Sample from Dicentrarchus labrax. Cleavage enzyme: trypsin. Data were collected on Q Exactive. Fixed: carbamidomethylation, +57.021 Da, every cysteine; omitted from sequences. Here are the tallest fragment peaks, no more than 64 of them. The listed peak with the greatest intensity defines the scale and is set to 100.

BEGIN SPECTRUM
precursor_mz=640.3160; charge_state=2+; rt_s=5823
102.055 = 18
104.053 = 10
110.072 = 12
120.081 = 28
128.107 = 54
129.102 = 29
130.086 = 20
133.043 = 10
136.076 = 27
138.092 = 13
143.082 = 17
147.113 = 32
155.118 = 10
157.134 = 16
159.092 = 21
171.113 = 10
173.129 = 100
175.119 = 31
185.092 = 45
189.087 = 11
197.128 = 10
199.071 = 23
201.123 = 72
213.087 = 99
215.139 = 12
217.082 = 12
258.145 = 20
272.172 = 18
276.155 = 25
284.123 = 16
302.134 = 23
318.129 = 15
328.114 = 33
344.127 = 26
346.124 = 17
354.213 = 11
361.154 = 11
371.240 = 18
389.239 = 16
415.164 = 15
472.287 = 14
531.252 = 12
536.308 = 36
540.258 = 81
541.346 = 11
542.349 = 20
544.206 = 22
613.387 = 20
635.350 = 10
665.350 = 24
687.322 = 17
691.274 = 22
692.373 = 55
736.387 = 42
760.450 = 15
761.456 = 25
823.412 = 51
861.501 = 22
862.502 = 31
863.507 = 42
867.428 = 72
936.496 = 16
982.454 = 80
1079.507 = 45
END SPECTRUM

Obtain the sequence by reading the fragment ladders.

Precursor at m/z 640.3160 and 2+, hence neutral mass 1278.617 Da.

Stepping through the y ions from the C-terminus, beginning from water plus a proton (19.018):
y1 147.113: +128.095 = K
y2 276.155: +129.042 = E
y3 389.239: +113.084 = L/I
y4 536.308: +147.069 = F
y5 665.350: +129.042 = E
y6 736.387: +71.037 = A
y7 867.428: +131.041 = M
y8 982.454: +115.026 = D
y9 1079.507: +97.053 = P
Subtracting the last y ion from MH+: 200.12 = perhaps L/I + S, or T + V (order unknown)

The steps fix [200.12]PDMAEFLEK, where a mass stands for residues that they leave open. Any L could be I.

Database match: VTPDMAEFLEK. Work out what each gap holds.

200.12 Da is VT, whose residues add up to 200.116.
Peptide mass: 1278.617 Da (calculated).

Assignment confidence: 99%
Ions assigned:
147.113	y1
276.155	y2
389.239	y3
536.308	y4
665.350	y5
736.387	y6
867.428	y7
982.454	y8
1079.507	y9
540.258	y9 2+
201.123	b2
129.102	y1-H2O
130.086	y1-NH3
258.145	y2-H2O
531.252	y9-H2O 2+
173.129	a2
344.127	internal-PDM
415.164	internal-PDMA
544.206	internal-PDMAE
691.274	internal-PDMAEF
102.055	imm. E
104.053	imm. M
120.081	imm. F